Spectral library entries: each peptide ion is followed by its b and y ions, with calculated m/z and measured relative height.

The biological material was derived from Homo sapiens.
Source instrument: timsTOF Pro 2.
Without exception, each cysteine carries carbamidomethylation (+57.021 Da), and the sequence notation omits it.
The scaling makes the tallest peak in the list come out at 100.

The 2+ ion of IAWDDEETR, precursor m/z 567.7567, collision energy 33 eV
276.167|26% (y2) / 405.209|48% (y3) / 534.252|42% (y4) / 649.279|100% (y5) / 764.306|41% (y6) / 950.385|64% (y7) / 1021.422|35% (y8)

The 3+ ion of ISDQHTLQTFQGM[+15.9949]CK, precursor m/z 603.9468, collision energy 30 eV
454.179|39% (y3) / 462.233|49% (b8 2+) / 511.200|45% (y4) / 639.259|53% (y5) / 650.320|54% (b11 2+) / 682.315|66% (b6) / 786.327|40% (y6) / 795.400|48% (b7)
805.359|39% (y13 2+) / 848.875|100% (y14 2+) / 887.375|37% (y7) / 923.458|18% (b8) / 1024.506|57% (b9)

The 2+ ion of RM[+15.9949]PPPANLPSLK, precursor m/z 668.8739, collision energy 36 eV
304.144|86% (b2) / 444.282|100% (y4) / 557.366|56% (y5) / 666.339|89% (b6) / 671.409|66% (y6) / 780.382|50% (b7) / 839.499|63% (y8) / 893.466|43% (b8)
936.551|37% (y9) / 1033.604|41% (y10) / 1077.551|66% (b10) / 1190.635|17% (b11)

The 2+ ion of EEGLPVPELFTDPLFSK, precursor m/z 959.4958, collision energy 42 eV
429.198|61% (b4) / 526.251|67% (b5) / 591.350|62% (y5) / 625.319|63% (b6) / 1196.620|100% (y10) / 1293.672|51% (y11)

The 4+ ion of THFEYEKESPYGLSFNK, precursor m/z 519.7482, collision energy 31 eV
239.114|73% (b2) / 386.182|75% (b3) / 495.256|64% (y4) / 515.225|91% (b4) / 576.254|77% (b9 2+) / 608.340|54% (y5) / 665.362|100% (y6) / 706.312|35% (b11 2+)
734.823|95% (b12 2+) / 781.380|49% (y13 2+) / 807.331|26% (b6)